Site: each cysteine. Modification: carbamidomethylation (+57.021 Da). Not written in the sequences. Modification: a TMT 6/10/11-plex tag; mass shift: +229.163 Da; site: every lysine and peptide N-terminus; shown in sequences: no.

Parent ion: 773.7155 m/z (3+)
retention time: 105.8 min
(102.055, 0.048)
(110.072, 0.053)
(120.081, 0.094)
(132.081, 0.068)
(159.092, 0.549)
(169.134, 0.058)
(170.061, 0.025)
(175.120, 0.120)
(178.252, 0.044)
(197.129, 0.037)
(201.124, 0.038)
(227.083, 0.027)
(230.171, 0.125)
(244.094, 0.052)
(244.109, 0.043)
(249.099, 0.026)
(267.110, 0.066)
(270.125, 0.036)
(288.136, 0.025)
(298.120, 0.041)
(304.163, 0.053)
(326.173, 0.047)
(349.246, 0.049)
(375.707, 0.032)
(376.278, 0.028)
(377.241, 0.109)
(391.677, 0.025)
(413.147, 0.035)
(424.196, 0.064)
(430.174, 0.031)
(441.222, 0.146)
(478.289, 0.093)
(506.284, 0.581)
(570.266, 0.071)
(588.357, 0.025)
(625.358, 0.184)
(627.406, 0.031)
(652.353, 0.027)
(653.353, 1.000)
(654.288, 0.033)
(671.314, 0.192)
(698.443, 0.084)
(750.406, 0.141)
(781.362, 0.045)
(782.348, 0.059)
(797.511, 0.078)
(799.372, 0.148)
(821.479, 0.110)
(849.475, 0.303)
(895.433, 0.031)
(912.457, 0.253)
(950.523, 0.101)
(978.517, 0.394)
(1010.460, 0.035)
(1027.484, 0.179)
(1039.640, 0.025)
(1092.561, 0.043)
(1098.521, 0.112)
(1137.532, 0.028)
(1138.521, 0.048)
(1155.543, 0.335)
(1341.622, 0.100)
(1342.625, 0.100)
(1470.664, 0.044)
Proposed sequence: FEFPVEWGADLQTEHER, probability 0.99
PTMs: only the fixed ones | Chemical formula: C103[13C]4H152N25[15N]O32 | Intensity explained: 90% | Cleavages seen: 16 of 16 | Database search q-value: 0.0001 | Organism: Desulfitobacterium hafniense
Ions assigned: y1 = 175.120, y2 = 304.163, y3 = 441.222, y4 = 570.266, y5 = 671.314, y6 = 799.372, y7 = 912.457, y8 = 1027.484, y9 = 1098.521, y10 = 1155.543, y11 = 1341.622, y12 = 1470.664, b1 = 377.241, b2 = 506.284, b3 = 653.353, b4 = 750.406, b5 = 849.475, b6 = 978.517, y3-NH3 = 424.196, y5-NH3 = 654.288, y6-H2O = 781.362, y6-NH3 = 782.348, y6-NH3++ = 391.677, y7-NH3 = 895.433, y8-NH3 = 1010.460, y10-H2O = 1137.532, y10-NH3 = 1138.521, a1 = 349.246, a2 = 478.289, a3 = 625.358, a5 = 821.479, a6 = 950.523, int. PV-CO = 169.134, int. PV = 197.129, int. GAD = 244.094, int. WG = 244.109, int. EH-H2O = 249.099, int. EH = 267.110, int. PVE = 326.173, int. WGAD = 430.174, imm(E) = 102.055, imm(H) = 110.072, imm(F) = 120.081, imm(W) = 159.092, whole tag = 230.171, y11 13C = 1342.625

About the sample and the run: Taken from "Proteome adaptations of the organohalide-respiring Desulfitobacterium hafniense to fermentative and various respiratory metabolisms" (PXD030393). The sample comes from Desulfitobacterium hafniense DCB-2. Experimental condition: strain: DCB-2; material: cells; extract: OFF-Gel peptide fraction; fraction: 01. Digestion of the proteins employed trypsin. The measurements used Orbitrap Fusion Lumos as the mass spectrometer and HCD for fragmentation.